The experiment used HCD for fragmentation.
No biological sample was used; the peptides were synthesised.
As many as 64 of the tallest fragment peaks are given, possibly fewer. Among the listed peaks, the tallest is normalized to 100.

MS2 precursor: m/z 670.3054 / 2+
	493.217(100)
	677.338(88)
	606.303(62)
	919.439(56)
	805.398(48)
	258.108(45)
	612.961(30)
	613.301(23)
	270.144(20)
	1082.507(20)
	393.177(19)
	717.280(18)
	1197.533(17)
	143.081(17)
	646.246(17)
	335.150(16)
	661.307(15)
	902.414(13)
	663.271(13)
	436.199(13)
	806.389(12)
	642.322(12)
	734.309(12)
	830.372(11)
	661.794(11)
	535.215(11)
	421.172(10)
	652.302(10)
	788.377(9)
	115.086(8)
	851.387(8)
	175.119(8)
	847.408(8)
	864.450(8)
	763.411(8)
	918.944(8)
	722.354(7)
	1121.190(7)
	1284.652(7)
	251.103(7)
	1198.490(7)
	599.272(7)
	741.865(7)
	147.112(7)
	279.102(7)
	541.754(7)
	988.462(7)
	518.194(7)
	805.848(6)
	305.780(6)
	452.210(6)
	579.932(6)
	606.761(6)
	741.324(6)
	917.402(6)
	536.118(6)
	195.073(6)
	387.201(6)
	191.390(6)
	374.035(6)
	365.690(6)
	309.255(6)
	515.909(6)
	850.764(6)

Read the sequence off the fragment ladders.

Taking the precursor at m/z 670.3054 with its charge of 2+, we get a neutral mass of 1338.596 Da.

y series (read from the C-terminus; start 19.018, water plus a proton):
y1 175.119: +156.101 = R
y2 335.150: +160.031 = C(+57.02)
y3 436.199: +101.049 = T
y4 493.217: +57.018 = G
y5 606.303: +113.086 = L/I
y6 677.338: +71.035 = A
y7 805.398: +128.060 = Q
y8 919.439: +114.041 = N
y9 1082.507: +163.068 = Y
y10 1197.533: +115.026 = D
End of the y ladder to MH+: 142.07 = tentatively A + A

b series (read from the N-terminus; start 1.007, a proton):
b2 143.081: +142.074 = tentatively A + A
b3 258.108: +115.027 = D
b4 421.172: +163.064 = Y
b5 535.215: +114.043 = N
b6 663.271: +128.056 = Q
b7 734.309: +71.038 = A

Combined: [gap 142.074]DYNQALGTC(cam)R. These steps give only the mass of each gap. Each L may be isoleucine.

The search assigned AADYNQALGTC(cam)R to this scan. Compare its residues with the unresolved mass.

The gap of 142.074 is AA, calculated 142.074.
The peptide's calculated mass is 1338.599 Da.

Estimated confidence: very strong, 99%
Ions assigned: {"115.086": "a2", "143.081": "b2", "175.119": "y1", "258.108": "b3", "335.150": "y2", "393.177": "a4", "421.172": "b4", "436.199": "y3", "493.217": "y4", "518.194": "b5-NH3", "535.215": "b5", "541.754": "y9 2+", "599.272": "y10 2+", "606.303": "y5", "646.246": "b6-NH3", "661.307": "precursor-H2O 2+", "661.794": "precursor-NH3 2+", "663.271": "b6", "677.338": "y6", "717.280": "b7-NH3", "734.309": "b7", "788.377": "y7-NH3", "805.398": "y7", "830.372": "b8-NH3", "902.414": "y8-NH3", "919.439": "y8", "1082.507": "y9", "1197.533": "y10"}